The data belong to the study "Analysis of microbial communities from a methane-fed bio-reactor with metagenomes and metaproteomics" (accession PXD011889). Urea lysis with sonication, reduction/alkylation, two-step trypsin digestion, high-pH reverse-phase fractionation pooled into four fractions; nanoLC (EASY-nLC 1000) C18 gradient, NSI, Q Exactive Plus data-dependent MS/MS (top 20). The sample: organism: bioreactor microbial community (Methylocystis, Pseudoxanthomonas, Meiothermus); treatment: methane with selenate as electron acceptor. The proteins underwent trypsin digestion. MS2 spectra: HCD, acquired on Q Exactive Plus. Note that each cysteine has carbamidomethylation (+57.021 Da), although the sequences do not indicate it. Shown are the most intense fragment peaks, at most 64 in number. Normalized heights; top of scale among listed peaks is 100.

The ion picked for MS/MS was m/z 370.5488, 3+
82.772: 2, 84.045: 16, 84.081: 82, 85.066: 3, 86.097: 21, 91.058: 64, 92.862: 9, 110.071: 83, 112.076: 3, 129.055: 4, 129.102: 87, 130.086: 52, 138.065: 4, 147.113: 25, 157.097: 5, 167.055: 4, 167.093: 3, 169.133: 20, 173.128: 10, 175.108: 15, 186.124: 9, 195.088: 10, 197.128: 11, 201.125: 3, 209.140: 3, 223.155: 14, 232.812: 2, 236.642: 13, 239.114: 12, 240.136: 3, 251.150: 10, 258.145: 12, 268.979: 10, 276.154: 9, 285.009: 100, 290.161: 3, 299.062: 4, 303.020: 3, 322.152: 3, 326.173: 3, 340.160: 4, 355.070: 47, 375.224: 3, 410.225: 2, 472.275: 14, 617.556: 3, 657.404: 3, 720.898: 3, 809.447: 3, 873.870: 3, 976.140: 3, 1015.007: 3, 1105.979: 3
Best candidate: TTHLGKPVEK
Certainty: 0.99
Calculated monoisotopic mass: 1108.6241 Da
Bonds covered: 5 of 9
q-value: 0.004
Order not fixed by the main ion series: T1-H3, L4-K6
What each peak is: 147.113 y1, 276.154 y2, 375.224 y3, 472.275 y4, 236.642 y4(2+), 340.160 b3, 129.102 y1-H2O, 130.086 y1-NH3, 258.145 y2-H2O, 322.152 b3-H2O, 175.108 a2, 326.173 int PVE, 84.045 immonium E-H2O, 84.081 immonium K-NH3, 86.097 immonium L/I, 110.071 immonium H